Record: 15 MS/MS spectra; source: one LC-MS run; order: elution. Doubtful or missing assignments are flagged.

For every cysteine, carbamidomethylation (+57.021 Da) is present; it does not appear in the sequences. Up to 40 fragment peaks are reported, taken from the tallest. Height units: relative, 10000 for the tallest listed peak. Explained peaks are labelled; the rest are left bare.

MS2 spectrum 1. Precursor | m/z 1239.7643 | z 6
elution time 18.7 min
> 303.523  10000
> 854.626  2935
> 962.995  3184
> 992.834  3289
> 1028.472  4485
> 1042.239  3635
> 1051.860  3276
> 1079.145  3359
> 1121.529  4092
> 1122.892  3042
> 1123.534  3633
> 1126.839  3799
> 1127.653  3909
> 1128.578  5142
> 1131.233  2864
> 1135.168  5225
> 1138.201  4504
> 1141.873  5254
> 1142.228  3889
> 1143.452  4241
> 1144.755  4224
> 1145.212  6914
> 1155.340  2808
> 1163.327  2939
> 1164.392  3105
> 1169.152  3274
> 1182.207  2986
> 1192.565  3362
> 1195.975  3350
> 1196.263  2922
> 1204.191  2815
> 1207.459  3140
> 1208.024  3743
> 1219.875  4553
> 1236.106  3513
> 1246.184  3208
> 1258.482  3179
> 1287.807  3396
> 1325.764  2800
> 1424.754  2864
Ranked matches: no peptide assigned
Neutral mass: 7432.542 Da

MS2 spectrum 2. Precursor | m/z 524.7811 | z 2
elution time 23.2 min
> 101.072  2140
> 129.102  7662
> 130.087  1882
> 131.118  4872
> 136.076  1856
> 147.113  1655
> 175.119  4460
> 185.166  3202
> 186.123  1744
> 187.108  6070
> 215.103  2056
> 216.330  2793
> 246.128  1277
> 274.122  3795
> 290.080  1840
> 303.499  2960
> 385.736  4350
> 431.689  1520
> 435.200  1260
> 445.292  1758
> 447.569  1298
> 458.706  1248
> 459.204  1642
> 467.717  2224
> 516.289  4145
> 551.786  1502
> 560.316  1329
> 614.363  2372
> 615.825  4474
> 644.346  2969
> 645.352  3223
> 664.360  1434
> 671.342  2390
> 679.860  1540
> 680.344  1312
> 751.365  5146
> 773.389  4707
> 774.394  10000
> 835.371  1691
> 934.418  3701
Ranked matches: no peptide assigned
Neutral mass: 1047.548 Da

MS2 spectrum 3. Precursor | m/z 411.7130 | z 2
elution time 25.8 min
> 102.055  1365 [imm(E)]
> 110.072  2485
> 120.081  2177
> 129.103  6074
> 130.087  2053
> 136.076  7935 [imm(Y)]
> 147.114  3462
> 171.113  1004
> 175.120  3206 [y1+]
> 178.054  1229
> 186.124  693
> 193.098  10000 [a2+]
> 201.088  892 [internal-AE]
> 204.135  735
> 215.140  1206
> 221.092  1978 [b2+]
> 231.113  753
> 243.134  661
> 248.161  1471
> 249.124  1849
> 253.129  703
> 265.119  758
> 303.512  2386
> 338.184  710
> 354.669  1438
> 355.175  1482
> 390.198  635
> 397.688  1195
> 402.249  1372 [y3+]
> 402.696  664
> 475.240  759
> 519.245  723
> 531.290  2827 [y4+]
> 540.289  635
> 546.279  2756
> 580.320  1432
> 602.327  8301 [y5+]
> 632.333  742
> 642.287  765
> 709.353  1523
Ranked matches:
- GYAEQVR, probability 65%
Neutral mass: 821.411 Da

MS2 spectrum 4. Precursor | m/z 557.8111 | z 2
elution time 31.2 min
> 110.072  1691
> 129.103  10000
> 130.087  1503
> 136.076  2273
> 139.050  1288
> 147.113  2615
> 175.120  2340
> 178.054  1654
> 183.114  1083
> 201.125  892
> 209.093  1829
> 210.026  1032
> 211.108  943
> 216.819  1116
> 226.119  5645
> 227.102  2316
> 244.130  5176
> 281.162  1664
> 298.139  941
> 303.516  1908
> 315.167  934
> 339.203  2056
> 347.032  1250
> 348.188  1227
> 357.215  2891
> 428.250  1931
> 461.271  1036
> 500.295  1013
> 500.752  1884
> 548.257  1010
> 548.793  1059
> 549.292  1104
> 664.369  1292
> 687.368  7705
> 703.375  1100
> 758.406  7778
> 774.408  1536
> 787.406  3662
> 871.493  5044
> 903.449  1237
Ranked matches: not identified
Neutral mass: 1113.608 Da

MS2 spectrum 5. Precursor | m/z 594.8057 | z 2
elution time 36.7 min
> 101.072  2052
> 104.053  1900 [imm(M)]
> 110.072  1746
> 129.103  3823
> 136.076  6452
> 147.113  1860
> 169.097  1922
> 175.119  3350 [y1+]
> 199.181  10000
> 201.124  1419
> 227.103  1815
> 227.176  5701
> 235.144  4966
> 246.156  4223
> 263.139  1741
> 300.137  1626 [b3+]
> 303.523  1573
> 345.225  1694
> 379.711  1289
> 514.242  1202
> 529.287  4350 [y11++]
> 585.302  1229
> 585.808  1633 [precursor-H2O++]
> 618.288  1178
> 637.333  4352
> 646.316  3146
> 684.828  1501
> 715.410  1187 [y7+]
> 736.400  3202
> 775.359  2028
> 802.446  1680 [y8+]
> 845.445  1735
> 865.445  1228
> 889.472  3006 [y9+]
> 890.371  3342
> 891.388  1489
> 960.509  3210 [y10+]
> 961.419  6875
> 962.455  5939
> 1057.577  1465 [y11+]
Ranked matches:
- MPASSAEGAVIR, probability 90%
Calculated monoisotopic mass: 1187.5969 Da
Matched intensity: 21%
Backbone bonds with an ion: 6 of 11
Neutral mass: 1187.597 Da
Residues the ladder does not order: A6-I11

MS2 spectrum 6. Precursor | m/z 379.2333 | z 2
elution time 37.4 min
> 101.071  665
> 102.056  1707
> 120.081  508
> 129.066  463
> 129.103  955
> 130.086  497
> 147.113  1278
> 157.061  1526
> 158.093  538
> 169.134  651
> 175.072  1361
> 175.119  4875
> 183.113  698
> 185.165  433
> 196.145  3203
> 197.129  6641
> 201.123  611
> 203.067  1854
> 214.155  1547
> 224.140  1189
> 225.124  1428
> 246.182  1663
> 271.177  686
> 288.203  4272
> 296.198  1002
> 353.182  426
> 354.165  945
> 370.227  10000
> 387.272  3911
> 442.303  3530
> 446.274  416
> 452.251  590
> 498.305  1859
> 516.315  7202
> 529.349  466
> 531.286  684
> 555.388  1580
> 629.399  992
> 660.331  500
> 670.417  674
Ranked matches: unknown
Neutral mass: 756.452 Da

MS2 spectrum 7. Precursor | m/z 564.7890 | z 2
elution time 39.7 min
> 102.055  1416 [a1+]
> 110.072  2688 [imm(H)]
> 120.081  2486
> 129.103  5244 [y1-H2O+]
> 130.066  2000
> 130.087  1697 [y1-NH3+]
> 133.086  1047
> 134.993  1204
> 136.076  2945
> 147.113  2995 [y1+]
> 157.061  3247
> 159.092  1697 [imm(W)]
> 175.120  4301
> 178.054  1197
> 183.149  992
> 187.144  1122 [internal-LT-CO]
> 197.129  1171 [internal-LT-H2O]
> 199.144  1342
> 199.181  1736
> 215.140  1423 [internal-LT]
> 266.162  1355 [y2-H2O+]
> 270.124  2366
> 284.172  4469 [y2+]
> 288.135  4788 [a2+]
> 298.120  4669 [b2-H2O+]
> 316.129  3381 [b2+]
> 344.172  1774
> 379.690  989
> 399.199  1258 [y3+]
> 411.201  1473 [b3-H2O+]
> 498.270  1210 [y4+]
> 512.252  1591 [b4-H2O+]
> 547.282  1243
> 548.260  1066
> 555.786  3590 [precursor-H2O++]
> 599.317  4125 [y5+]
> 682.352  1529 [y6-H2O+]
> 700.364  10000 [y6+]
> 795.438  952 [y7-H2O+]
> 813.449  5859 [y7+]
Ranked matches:
- EWLTTVDHK, probability 99%
Calculated monoisotopic mass: 1127.5611 Da
Matched intensity: 70%
Backbone bonds with an ion: 7 of 8
Neutral mass: 1127.563 Da
Residues the ladder does not order: E1-W2

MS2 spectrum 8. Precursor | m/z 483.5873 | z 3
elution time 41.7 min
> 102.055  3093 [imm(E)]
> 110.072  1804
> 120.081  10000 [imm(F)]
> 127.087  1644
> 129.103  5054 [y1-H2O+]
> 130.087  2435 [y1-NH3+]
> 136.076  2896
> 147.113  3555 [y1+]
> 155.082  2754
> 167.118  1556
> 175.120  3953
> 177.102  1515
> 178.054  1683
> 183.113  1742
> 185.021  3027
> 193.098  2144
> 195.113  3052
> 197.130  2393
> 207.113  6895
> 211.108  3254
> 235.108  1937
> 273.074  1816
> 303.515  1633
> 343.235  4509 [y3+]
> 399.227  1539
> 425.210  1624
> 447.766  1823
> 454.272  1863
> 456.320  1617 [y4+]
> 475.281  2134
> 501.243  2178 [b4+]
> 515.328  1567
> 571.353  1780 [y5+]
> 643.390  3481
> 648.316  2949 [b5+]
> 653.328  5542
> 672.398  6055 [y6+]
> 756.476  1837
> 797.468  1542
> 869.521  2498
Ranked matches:
- QRESFETDLPVK, probability 98%
Calculated monoisotopic mass: 1447.7307 Da
Matched intensity: 38%
Backbone bonds with an ion: 7 of 11
Neutral mass: 1447.740 Da
Residues the ladder does not order: Q1-S4, P10-V11

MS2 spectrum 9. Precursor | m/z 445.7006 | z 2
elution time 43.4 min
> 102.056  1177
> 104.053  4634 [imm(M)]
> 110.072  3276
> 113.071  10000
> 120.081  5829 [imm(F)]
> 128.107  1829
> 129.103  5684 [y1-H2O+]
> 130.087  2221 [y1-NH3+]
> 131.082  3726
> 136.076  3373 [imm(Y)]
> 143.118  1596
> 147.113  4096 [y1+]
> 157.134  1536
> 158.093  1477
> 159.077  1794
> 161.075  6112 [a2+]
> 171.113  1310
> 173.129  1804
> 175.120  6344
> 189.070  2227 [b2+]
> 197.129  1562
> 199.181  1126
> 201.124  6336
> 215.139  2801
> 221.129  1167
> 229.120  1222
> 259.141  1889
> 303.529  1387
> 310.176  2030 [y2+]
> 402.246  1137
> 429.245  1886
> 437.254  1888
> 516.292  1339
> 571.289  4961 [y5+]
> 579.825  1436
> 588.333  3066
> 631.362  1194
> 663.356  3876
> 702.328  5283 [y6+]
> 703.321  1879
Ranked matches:
- GMMGGFYK, probability 70%
Neutral mass: 889.387 Da

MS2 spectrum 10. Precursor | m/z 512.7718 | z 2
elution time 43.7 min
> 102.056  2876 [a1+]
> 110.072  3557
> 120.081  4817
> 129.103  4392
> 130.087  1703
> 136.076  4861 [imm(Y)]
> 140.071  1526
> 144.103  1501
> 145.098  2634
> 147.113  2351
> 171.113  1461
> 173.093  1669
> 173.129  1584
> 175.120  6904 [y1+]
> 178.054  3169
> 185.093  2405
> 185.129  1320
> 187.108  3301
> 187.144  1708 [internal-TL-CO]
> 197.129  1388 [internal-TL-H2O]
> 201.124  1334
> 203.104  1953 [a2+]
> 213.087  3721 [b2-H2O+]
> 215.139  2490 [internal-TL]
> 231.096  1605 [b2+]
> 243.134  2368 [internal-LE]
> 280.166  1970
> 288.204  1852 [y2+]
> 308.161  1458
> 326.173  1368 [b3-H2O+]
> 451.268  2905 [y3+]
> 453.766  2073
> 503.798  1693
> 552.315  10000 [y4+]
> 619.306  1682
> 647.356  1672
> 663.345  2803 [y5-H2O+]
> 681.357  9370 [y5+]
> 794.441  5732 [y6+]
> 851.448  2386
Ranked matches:
- ETLETYIR, probability 98%
Calculated monoisotopic mass: 1023.5237 Da
Matched intensity: 55%
Backbone bonds with an ion: 6 of 7
Neutral mass: 1023.529 Da
Residues the ladder does not order: E1-T2

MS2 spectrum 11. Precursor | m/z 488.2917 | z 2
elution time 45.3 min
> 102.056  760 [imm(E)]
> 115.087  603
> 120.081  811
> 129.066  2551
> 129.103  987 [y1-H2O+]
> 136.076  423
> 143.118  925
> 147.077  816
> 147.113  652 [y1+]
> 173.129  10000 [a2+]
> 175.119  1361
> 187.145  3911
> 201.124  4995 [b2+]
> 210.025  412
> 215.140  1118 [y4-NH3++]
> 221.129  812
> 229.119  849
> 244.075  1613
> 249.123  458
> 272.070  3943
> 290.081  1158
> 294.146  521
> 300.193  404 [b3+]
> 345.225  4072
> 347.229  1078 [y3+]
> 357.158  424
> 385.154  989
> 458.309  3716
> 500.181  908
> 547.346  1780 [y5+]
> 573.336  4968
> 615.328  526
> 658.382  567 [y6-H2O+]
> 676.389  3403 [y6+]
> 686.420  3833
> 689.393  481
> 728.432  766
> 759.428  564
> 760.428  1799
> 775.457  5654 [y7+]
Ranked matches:
- SLVETVSLK, probability 85%
Calculated monoisotopic mass: 974.5648 Da
Matched intensity: 42%
Backbone bonds with an ion: 5 of 8
Neutral mass: 974.569 Da
Residues the ladder does not order: S1-L2, T5-V6, S7-L8

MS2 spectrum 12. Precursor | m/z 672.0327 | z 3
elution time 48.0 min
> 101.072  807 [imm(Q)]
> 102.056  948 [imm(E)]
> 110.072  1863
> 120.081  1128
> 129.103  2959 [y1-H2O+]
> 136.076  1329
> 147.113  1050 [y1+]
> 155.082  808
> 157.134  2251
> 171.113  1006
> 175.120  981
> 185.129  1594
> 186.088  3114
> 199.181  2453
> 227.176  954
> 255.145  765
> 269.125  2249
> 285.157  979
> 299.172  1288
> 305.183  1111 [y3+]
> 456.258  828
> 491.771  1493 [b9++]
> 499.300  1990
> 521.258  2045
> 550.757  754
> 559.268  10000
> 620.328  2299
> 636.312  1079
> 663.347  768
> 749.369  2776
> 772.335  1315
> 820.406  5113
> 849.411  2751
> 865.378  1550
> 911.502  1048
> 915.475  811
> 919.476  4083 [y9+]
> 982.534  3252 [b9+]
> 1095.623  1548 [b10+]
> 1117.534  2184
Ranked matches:
- SQKPLPTETLARAMANSAK, probability 25%
Neutral mass: 2013.076 Da

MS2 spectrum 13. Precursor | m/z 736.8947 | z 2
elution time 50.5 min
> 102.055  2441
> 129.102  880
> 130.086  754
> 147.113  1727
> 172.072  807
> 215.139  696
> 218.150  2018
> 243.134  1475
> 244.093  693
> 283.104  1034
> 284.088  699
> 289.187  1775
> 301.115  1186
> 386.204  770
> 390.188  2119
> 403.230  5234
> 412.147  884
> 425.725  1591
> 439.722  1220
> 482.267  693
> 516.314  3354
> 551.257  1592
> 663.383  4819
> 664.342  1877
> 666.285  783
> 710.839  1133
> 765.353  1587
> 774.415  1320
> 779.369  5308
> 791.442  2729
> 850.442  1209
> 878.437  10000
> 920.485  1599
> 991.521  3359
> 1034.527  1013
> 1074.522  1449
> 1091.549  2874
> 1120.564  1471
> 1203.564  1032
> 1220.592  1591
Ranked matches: no peptide assigned
Neutral mass: 1471.775 Da
Seems to contain ions of: LGEHNIDVLEGNEQFINAAK (3+), giving y1+ (147.113) | y2+ (218.150) | y3+ (289.187) | y4+ (403.230) | y5+ (516.314) | b5+ (551.257) | y6+ (663.383) | b6+ (664.342) | b7+ (779.369) | y7+ (791.442) | b8+ (878.437) | y8+ (920.485) | b9+ (991.521) | y9+ (1034.527) | y10+ (1091.549) | b10+ (1120.564) | y11+ (1220.592)

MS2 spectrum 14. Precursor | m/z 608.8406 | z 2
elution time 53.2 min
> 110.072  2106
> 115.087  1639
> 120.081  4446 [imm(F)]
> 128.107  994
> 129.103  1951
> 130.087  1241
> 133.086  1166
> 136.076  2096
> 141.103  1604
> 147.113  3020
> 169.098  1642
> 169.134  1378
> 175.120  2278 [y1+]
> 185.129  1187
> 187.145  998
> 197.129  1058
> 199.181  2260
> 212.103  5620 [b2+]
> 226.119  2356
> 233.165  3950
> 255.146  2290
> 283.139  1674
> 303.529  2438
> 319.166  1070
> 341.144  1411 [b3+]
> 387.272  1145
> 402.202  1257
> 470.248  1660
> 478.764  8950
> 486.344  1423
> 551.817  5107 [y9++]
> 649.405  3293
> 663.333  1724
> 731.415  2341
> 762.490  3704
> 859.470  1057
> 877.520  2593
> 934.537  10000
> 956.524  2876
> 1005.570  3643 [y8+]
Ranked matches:
- NPELAKEFLR, probability 50%
Neutral mass: 1215.667 Da

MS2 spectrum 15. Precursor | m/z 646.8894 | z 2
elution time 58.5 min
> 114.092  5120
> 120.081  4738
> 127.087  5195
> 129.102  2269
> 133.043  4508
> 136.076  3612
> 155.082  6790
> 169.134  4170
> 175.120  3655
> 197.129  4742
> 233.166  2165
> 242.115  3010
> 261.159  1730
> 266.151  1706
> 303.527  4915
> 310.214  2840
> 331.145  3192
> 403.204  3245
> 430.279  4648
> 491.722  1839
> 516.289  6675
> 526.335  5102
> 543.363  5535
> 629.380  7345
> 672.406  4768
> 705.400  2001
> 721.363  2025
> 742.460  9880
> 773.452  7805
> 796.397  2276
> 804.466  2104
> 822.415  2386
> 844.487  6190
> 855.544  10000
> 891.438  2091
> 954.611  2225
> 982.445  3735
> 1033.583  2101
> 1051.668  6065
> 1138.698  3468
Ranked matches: unassigned
Neutral mass: 1291.764 Da

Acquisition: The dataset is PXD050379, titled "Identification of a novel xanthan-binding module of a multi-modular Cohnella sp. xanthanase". Species: Cohnella sp. Recorded for this sample: strain: 56 VKM B-36720; genome: JAZDQE000000000; material: culture supernatant (secretome); extract: in-gel tryptic digest. The digestion used trypsin. Mass spectrometer: Q Exactive HF. Fragmentation method: HCD.